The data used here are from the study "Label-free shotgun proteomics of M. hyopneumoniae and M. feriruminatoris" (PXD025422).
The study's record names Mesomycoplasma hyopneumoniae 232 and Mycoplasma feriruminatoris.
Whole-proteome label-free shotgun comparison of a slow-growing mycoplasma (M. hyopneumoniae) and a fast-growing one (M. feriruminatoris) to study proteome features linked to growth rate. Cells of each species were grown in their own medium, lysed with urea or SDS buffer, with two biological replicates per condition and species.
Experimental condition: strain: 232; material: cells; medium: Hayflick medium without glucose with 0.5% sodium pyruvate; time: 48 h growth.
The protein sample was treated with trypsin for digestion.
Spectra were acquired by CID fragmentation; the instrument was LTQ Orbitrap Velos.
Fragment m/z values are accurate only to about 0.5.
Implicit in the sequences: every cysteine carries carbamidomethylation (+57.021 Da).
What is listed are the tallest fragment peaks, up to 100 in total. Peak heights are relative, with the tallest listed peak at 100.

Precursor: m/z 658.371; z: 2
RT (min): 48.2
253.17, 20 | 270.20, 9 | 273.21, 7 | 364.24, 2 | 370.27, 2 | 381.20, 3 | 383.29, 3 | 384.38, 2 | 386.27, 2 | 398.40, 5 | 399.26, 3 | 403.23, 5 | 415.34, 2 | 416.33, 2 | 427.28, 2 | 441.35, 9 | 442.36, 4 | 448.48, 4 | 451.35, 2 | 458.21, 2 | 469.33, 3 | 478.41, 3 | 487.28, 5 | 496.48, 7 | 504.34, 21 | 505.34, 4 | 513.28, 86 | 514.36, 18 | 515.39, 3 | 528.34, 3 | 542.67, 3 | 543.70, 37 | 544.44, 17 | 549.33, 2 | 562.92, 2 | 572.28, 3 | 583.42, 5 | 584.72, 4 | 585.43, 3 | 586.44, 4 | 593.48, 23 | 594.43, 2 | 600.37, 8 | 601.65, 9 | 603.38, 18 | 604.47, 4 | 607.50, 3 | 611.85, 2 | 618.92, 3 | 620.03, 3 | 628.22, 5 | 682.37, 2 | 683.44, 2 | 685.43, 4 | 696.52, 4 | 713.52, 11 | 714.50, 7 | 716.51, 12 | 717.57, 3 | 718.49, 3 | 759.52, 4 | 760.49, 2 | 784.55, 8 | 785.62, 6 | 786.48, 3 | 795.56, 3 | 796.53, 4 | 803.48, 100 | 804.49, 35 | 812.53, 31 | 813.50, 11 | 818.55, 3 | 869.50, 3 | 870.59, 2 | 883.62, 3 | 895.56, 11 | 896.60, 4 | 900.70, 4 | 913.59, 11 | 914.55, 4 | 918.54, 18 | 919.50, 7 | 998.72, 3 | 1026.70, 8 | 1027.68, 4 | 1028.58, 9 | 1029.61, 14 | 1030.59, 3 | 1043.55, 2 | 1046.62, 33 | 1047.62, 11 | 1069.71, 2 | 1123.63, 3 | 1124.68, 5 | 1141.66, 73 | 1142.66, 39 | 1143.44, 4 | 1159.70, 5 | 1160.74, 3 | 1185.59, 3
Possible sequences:
1) LRQDSLVTIDR (prob. 99%)
Mods: none; Formula: C55H98N18O19; From protein: DJ-1/PfpI domain-containing protein (mhp127, Q601S4); Species: Mesomycoplasma hyopneumoniae; Observed mass: 1314.727 Da
What each peak is: y3 = 403.23 | y4 = 504.34 | y5 = 603.38 | y6 = 716.51 | y7 = 803.48 | y8 = 918.54 | y9 = 1046.62 | b2 = 270.20 | b3 = 398.40 | b4 = 513.28 | b5 = 600.37 | b6 = 713.52 | b7 = 812.53 | b8 = 913.59 | b9 = 1026.70 | b10 = 1141.66 | y2-17 = 273.21 | y3-17 = 386.27 | y4-17 = 487.28 | y5-18 = 585.43 | y9-18 = 1028.58 | y9-17 = 1029.61 | b2-17 = 253.17 | b3-17 = 381.20 | b5-17 = 583.42 | b6-17 = 696.52 | b7-17 = 795.56 | b8-18 = 895.56 | b10-18 = 1123.63 | b10-17 = 1124.68 | a3 = 370.27 | a7 = 784.55 | y4 M+1 = 505.34 | b4 M+1 = 514.36 | y5 M+1 = 604.47 | b6 M+1 = 714.50 | y6 M+1 = 717.57 | y7 M+1 = 804.49 | b7 M+1 = 813.50 | b8 M+1 = 914.55 | y8 M+1 = 919.50 | b9 M+1 = 1027.68 | y9-17 M+1 = 1030.59 | y9 M+1 = 1047.62 | b10 M+1 = 1142.66